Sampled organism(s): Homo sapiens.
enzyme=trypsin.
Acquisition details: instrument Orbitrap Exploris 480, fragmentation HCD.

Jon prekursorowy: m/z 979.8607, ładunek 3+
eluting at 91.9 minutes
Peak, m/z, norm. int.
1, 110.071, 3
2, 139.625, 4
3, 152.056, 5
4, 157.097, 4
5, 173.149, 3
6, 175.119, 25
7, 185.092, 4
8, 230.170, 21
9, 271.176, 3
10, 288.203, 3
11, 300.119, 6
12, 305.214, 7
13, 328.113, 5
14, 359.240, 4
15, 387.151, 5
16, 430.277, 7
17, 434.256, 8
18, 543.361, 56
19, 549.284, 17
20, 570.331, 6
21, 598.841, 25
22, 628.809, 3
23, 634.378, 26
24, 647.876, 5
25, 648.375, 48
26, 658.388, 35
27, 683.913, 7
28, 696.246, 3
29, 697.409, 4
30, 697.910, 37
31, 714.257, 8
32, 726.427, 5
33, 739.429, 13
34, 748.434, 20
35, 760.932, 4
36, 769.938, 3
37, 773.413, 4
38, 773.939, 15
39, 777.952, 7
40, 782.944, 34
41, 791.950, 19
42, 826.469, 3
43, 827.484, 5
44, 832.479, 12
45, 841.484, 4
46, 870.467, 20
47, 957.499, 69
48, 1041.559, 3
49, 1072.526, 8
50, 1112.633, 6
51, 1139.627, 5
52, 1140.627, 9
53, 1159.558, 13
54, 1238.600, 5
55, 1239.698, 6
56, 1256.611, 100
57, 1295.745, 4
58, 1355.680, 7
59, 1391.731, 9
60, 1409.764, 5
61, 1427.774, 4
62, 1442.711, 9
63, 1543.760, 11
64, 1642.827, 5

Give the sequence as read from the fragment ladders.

The uncharged mass of the precursor at m/z 979.8607 (3+) is 2936.560 Da.

y-ion ladder, read starting at the C-terminus, from H2O plus a proton (19.018):
y1 175.119: +156.101 = R
y2 288.203: +113.084 = L/I
y3 359.240: +71.037 = A
y4 430.277: +71.037 = A
y5 543.361: +113.084 = L/I
y6 658.388: +115.027 = D
y7 773.413: +115.025 = D
y8 870.467: +97.054 = P
y9 957.499: +87.032 = S
y10 1072.526: +115.027 = D
y11 1159.558: +87.032 = S
y12 1256.611: +97.053 = P
y13 1355.680: +99.069 = V
y14 1442.711: +87.031 = S
y15 1543.760: +101.049 = T
y16 1642.827: +99.067 = V
The gap from the last y ion to the whole peptide (MH+) is 1294.74, which corresponds to an unread stretch

b series, read from the N-terminus, beginning at a proton (1.007):
b1 434.256: +433.249 = E with the terminal +304.21
b2 549.284: +115.028 = D
b ion 1295.745: +746.461 = an unread stretch

These singly charged ions give only part of the sequence: (tmtpro)-ED(746.461 Da)VTSVPSDSPDDLAALR. Mass does not tell L from I, so L stands for either.

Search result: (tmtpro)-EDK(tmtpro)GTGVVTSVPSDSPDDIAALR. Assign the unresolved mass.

- K(tmtpro)GTGV: calculated 746.461, observed 746.461
Its calculated mass is 2936.559 Da, and the precursor gives 2936.560.

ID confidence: secure, 99%
What each peak is:
- y12, 1256.611
- y9, 957.499
- y5, 543.361
- b7^2+, 648.375
- b8^2+, 697.910
- y6, 658.388
- b10-H2O^2+, 782.944
- y1, 175.119
- b6^2+, 598.841
- b9^2+, 748.434
- y8, 870.467
- b10^2+, 791.950
- b2, 549.284
- b9-H2O^2+, 739.429
- y11, 1159.558
- b11-H2O^2+, 832.479
- y15, 1543.760
- y14, 1442.711
- b1, 434.256
- y10, 1072.526
- y4, 430.277
- y13, 1355.680
- cleaved tag, 305.214
- b5^2+, 570.331
- internal-PSD, 300.119
- internal-PDD, 328.113
- internal-PSDS, 387.151
- y16, 1642.827
- y12-H2O, 1238.600
- b7, 1295.745
- internal-PS, 185.092
- internal-GV, 157.097
- y3, 359.240
- b11^2+, 841.484
- y7, 773.413
- y2, 288.203
- y12^2+, 628.809
- y2-NH3, 271.176